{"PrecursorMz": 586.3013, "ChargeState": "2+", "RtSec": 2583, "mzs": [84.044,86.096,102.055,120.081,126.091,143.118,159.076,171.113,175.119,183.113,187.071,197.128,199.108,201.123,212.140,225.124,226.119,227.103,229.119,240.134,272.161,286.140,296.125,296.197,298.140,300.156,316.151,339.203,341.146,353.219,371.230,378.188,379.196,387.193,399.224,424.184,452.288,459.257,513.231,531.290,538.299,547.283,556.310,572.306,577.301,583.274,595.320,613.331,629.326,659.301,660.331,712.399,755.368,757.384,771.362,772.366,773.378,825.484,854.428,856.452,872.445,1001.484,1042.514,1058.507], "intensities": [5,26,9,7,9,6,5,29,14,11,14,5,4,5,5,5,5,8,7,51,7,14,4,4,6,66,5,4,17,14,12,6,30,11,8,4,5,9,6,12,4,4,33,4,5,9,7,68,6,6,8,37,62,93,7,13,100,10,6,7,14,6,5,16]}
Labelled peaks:
| m/z | ion |
|---|---|
| 175.119 | y1 |
| 531.290 | y4 |
| 660.331 | y5 |
| 773.378 | y6 |
| 387.193 | y6^2 |
| 872.445 | y7 |
| 1001.484 | y8 |
| 1058.507 | y9 |
| 171.113 | b2 |
| 300.156 | b3 |
| 399.224 | b4 |
| 378.188 | y6-H2O^2 |
| 854.428 | y7-H2O |
| 143.118 | a2 |
| 272.161 | a3 |
| 371.230 | a4 |
| 577.301 | parent-H2O^2 |
| 159.076 | internal GE-CO |
| 187.071 | internal GE |
| 201.123 | internal EV-CO |
| 229.119 | internal EV |
| 286.140 | internal GEV |
| 84.044 | immonium E-H2O |
| 86.096 | immonium L/I |
| 102.055 | immonium E |
Candidate: LGEVP[+15.9949]ENLER (confidence 85%) / something else (confidence 15%)
Modified residues: oxidation on P5
Monoisotopic mass: 1170.5881 Da
Matched intensity: 41%
Bond coverage: 7 of 9
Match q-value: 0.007
Protein's organism: Pisum sativum
Order not shown by the fragments: N7-E9

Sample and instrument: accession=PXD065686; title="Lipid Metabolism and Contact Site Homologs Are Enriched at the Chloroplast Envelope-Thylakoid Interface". The sample originates from Lathyrus oleraceus. Experimental condition: material: chloroplast membrane fraction; extract: sucrose gradient membrane fraction, in-gel tryptic digest. The protease here was trypsin. The experiment used Orbitrap Eclipse as its mass spectrometer.